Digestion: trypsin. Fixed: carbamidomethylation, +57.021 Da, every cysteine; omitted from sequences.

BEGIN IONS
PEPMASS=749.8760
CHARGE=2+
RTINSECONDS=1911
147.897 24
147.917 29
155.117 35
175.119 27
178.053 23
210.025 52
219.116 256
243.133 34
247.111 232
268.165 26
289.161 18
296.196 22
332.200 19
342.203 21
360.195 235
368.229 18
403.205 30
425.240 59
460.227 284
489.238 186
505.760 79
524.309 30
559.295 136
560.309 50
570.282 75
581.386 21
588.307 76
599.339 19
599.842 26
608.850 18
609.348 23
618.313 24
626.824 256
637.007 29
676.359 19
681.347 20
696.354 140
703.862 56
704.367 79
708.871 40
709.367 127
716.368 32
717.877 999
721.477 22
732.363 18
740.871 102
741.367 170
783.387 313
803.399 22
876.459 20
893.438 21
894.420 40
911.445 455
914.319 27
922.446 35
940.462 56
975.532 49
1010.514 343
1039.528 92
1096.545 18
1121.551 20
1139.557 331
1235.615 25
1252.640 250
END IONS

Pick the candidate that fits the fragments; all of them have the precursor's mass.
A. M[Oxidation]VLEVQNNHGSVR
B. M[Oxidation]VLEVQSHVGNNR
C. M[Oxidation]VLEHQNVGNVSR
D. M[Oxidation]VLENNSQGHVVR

Candidate B. The counts of b and y ions that match are 15 for A, 24 for B, 11 for C and 11 for D.

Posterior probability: 0.99
Fragment annotation:
- 175.119: y1
- 289.161: y2
- 403.205: y3
- 460.227: y4
- 559.295: y5
- 696.354: y6
- 783.387: y7
- 911.445: y8
- 1010.514: y9
- 505.760: y9++
- 1139.557: y10
- 570.282: y10++
- 1252.640: y11
- 626.824: y11++
- 676.359: y12++
- 247.111: b2
- 360.195: b3
- 489.238: b4
- 588.307: b5
- 716.368: b6
- 803.399: b7
- 940.462: b8
- 1039.528: b9
- 1096.545: b10
- 893.438: y8-H2O
- 894.420: y8-NH3
- 1121.551: y10-H2O
- 1235.615: y11-NH3
- 618.313: y11-NH3++
- 296.196: b3-CH4SO
- 425.240: b4-CH4SO
- 524.309: b5-CH4SO
- 876.459: b8-CH4SO
- 922.446: b8-H2O
- 975.532: b9-CH4SO
- 219.116: a2
- 332.200: a3
- 560.309: a5
- 717.877: precursor-CH4SO++
- 740.871: precursor-H2O++
- 741.367: precursor-NH3++
- 243.133: int. LE
- 342.203: int. VLE